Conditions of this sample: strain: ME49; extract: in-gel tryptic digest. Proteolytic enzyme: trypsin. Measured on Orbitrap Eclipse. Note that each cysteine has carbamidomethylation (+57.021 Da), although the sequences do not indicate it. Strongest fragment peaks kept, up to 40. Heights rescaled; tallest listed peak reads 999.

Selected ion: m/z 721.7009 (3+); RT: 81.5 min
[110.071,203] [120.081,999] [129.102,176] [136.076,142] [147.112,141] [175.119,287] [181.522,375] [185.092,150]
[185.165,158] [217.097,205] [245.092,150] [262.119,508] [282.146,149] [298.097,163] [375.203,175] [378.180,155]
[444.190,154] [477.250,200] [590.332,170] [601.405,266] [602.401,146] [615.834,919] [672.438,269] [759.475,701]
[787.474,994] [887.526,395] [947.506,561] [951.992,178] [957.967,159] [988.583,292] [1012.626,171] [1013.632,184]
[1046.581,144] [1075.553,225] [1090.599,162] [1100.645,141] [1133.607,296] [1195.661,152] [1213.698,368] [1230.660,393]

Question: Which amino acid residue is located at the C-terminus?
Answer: Arginine, i.e. R.

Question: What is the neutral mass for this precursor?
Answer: 2162.081 Da, from (m/z − 1.00728) × 3.

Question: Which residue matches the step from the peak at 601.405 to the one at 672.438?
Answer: The gap is 71.033, which matches alanine (A), residue mass 71.037.

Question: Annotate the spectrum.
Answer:
  175.12 y1 +R
  601.41 y5
  672.44 y6 +A
  759.48 y7 +S
  887.53 y8 +Q
  988.58 y9 +T
  1213.70 y11 +PQ
  262.12 b2 +FN
  375.20 b3 +L
  245.09 b2-NH3
  298.10 HC internal
  110.07 Imm-H
  120.08 Imm-F

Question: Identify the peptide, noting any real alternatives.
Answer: FNLFMHCPQTQSATIVLR (99%)

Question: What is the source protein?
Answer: T-complex protein 1 subunit eta (TGME49_297500, S8FBF9), residues 360 to 377.